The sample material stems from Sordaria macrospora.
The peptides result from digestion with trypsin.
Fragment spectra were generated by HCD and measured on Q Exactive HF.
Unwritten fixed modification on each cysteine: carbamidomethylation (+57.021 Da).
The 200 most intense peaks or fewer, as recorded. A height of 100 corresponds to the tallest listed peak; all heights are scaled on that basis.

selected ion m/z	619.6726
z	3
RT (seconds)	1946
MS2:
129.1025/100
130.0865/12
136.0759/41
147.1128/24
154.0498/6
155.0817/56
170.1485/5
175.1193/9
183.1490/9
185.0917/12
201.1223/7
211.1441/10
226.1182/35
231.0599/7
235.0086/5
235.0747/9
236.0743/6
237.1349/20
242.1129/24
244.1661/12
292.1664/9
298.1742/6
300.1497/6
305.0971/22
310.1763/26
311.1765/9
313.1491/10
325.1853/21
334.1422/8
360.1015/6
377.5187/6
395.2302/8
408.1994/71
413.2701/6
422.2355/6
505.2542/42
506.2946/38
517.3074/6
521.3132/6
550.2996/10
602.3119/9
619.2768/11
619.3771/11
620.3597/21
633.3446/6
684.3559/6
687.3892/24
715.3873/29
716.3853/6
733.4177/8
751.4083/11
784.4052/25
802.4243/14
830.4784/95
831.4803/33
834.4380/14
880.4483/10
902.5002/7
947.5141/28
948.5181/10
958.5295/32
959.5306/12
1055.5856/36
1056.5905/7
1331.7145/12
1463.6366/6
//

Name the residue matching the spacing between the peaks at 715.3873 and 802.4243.
The spacing of 87.0370 matches serine (S), whose residue mass is 87.0320.

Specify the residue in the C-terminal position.
K, lysine.

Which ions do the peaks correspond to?
- 129.1025: y1-H2O
- 130.0865: y1-NH3
- 136.0759: immonium Y
- 147.1128: y1
- 155.0817: int(GP)
- 183.1490: int(PI-CO)
- 185.0917: int(SP)
- 201.1223: int(IS)
- 211.1441: int(PI)
- 226.1182: int(PGA)
- 237.1349: b2
- 242.1129: int(SPG)
- 292.1664: y2-H2O
- 298.1742: int(PIS)
- 310.1763: y2
- 311.1765: y2 isotope
- 313.1491: int(SPGA)
- 325.1853: int(PLN)
- 395.2302: int(PPIS)
- 408.1994: b5
- 505.2542: b6
- 506.2946: y4
- 550.2996: int(PGAPLN)
- 602.3119: b7
- 687.3892: a8
- 715.3873: b8
- 716.3853: b8 isotope
- 733.4177: y6
- 784.4052: b9-H2O
- 802.4243: b9
- 830.4784: y7
- 831.4803: y7 isotope
- 958.5295: y9
- 959.5306: y9 isotope
- 1055.5856: y10
- 1056.5905: y10 isotope

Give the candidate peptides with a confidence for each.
{"VHGGGPPISPGAPLNPVYK": "99%"}

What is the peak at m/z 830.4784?
The peak at m/z 830.4784 is the ion y7, which here means the last 7 residues (PLNPVYK), charge 1+.

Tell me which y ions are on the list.
y1, y2, y4, y6, y7, y9 and y10.

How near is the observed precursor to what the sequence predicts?
The error is +0.8 ppm, given a calculated m/z of 619.6721.